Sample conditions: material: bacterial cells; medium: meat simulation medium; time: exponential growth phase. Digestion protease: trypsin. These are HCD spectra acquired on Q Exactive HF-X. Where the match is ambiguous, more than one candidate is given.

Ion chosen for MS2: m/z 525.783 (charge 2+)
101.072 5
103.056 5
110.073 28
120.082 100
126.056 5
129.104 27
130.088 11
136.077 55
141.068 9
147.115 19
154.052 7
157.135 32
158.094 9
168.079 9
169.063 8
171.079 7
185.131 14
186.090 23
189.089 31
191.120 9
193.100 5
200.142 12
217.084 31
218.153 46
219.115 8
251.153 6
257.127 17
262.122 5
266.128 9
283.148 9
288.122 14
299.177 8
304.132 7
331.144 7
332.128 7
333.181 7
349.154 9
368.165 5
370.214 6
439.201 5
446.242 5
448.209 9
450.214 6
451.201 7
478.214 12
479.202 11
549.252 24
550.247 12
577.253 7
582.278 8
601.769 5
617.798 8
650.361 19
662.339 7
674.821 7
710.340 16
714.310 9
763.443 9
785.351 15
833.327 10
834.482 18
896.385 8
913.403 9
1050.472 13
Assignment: SEAIFNIEK
Reliability: firm
Elemental formula: C47H75N11O16 | Share of listed intensity explained: 32% | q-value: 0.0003 | Source protein: Alpha-galactosidase (KII88_02205, A0AB35FY71) | Position in protein: 173-181 | Species: Leuconostoc gelidum | Stretches of unproven order: S1-E2, F5-E8
Peak assignments:
mz,ion
120.082,imm(F)
129.104,y1-H2O
130.088,y1-NH3
147.115,y1
189.089,a2
217.084,b2
288.122,b3
446.242,AIFN internal
650.361,y5
763.443,y6
834.482,y7
Probable second peptide in the scan: QGYFALANAIHQAHEDDAK/4 at m/z 525.51, with b2 186.090, y2 218.153, y3 333.181, b3 349.154, y4 448.209, y5 577.253, y6 714.310, y7 785.351, y9 1050.472